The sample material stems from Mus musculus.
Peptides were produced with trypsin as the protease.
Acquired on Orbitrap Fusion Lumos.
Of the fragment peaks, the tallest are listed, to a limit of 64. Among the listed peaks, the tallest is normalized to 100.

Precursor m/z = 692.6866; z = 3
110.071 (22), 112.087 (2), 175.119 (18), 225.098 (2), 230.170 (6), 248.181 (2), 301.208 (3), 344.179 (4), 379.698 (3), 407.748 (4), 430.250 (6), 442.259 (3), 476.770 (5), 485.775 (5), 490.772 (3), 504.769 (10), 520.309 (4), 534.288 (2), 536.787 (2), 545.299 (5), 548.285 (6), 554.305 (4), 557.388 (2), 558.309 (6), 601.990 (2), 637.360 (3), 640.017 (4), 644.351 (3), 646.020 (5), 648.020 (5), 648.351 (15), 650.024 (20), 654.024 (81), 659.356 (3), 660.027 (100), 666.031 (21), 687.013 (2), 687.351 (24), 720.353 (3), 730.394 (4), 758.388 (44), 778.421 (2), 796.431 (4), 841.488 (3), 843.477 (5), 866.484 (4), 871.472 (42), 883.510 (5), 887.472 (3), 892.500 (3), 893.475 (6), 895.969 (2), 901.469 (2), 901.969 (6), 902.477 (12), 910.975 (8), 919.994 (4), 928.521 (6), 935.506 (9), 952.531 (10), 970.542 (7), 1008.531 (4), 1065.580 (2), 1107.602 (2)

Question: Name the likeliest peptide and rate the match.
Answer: [TMT6plex]-AEQEAIHSS[Phospho]QEIIRR (prob. 0.99)

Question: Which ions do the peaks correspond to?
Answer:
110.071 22 imm. H
112.087 2 imm. R-NH3
175.119 18 y1
225.098 2 int. HS
230.170 6 cleaved tag
248.181 2 none
301.208 3 b1
344.179 4 none
379.698 3 none
407.748 4 y6++
430.250 6 b2
442.259 3 y7-H3PO4++
476.770 5 none
485.775 5 y8-H3PO4++
490.772 3 none
504.769 10 b7++
520.309 4 none
534.288 2 none
536.787 2 none
545.299 5 none
548.285 6 b8++
554.305 4 y9-H3PO4++
557.388 2 y4
558.309 6 b3
601.990 2 none
637.360 3 none
640.017 4 none
644.351 3 none
646.020 5 none
648.020 5 none
648.351 15 none
650.024 20 none
654.024 81 none
659.356 3 a4
660.027 100 prec-H3PO4+++
666.031 21 none
687.013 2 prec-NH3+++
687.351 24 b4
720.353 3 none
730.394 4 a5
758.388 44 b5
778.421 2 none
796.431 4 none
841.488 3 none
843.477 5 a6
866.484 4 none
871.472 42 b6
883.510 5 y7-H3PO4
887.472 3 none
892.500 3 none
893.475 6 none
895.969 2 none
901.469 2 none
901.969 6 none
902.477 12 b14-H3PO4++
910.975 8 none
919.994 4 none
928.521 6 none
935.506 9 none
952.531 10 none
970.542 7 y8-H3PO4
1008.531 4 b7
1065.580 2 none
1107.602 2 y9-H3PO4

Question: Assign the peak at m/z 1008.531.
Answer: m/z 1008.531 is due to b7, that is, the first 7 residues (AEQEAIH), charge 1+.

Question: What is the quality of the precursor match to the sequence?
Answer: That is an error of +0.8 ppm, since the calculated m/z is 692.6861.